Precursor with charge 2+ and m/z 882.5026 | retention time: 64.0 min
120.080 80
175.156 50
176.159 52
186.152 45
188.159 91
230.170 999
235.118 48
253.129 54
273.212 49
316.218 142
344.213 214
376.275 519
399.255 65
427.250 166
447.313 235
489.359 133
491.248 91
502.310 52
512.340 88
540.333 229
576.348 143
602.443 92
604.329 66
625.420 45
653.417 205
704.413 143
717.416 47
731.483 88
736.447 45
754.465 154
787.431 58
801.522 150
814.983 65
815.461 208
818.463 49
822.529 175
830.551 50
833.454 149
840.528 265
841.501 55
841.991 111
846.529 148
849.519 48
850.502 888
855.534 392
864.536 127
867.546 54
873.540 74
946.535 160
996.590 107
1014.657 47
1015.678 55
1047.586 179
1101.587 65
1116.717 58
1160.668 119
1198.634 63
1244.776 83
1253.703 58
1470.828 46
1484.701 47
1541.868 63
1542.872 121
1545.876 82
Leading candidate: [+229.1629]-NM[+15.9949]LLTLEQEAK[+229.1629]
Estimated confidence: 99%
PTMs: a TMT 6/10/11-plex tag on the N-terminus, oxidation on M2 and a TMT 6/10/11-plex tag on K11; Chemical formula: C71[13C]8H136N16[15N]2O24S; Monoisotopic mass: 1762.9905 Da; Mass error: +0.1 ppm; Intensity explained: 56%; Bond coverage: 9 of 10; Neutral mass: 1762.991 Da
Fragment assignments:
230.17	tag ion
850.50	prec-64(2+)
376.28	y1
447.31	y2
540.33	b3-64
344.21	b1
653.42	b4-64
1047.59	y7
427.25	b2-64
946.54	y6
754.47	b5-64
833.45	y5
704.41	y4
316.22	a1
1160.67	y8
996.59	b7-64
491.25	b2
604.33	b3
867.55	b6-64
818.46	b5
717.42	b4

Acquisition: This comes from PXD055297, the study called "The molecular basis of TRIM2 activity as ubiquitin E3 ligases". Organisms in this study: Homo sapiens and Mus musculus. Sample conditions: method: TMT isobaric labelling, high pH reversed-phase fractionation, nanoLC-MS/MS DDA; fraction: fraction 3. For digestion, trypsin was used. Fragmentation type: HCD.